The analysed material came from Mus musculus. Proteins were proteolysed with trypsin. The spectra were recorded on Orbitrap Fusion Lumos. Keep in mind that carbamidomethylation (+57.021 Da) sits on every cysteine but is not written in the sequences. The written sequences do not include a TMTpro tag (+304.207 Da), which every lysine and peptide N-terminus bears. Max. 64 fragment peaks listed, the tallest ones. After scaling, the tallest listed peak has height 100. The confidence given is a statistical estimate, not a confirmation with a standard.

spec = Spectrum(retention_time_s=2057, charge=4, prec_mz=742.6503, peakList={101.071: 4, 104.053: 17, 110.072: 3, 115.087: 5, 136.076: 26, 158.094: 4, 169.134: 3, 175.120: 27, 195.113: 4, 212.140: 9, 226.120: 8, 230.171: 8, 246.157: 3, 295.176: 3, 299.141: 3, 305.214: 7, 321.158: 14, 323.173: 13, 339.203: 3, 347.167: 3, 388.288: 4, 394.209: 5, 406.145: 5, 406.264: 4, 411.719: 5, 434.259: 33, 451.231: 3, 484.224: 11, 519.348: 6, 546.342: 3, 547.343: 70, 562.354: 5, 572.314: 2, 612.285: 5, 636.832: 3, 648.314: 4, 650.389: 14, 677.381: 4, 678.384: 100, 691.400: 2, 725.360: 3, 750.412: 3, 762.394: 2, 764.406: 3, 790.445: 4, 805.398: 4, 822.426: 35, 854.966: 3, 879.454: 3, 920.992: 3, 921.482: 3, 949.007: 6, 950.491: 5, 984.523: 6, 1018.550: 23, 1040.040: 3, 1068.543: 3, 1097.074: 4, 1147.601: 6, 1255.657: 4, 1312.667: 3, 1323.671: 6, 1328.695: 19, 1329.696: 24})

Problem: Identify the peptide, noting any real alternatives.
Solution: ELMPPQAGMEKEPVPLQHGDR, very high, 99%

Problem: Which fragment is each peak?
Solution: 678.384 b3, 547.343 b2, 822.426 y7, 434.259 b1, 175.120 y1, 1018.550 y9, 104.053 immonium M, 650.389 a3, 323.173 int. PPQ, 484.224 y4, 226.120 int. PQ, 305.214 whole tag, 984.523 y15++, 1147.601 y10, 519.348 a2, 949.007 y14++, 394.209 int. PPQA, 411.719 y7++, 562.354 int. EK, 612.285 y5, 158.094 y1-NH3, 805.398 y7-NH3, 101.071 immonium Q, 1097.074 y17++, 195.113 int. PP, 406.264 a1, 790.445 y11++, 648.314 int. PLQHGD, 347.167 y3, 921.482 y8, 750.412 int. GMEK, 725.360 y6, 1040.040 y16-NH3++, 451.231 int. PPQAG, 339.203 int. PLQ, 854.966 y12++, 110.072 immonium H, 691.400 int. EKE

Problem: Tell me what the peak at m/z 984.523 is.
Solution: You are looking at y15++ at m/z 984.523, which corresponds to the last 15 residues (AGMEKEPVPLQHGDR), charge 2+.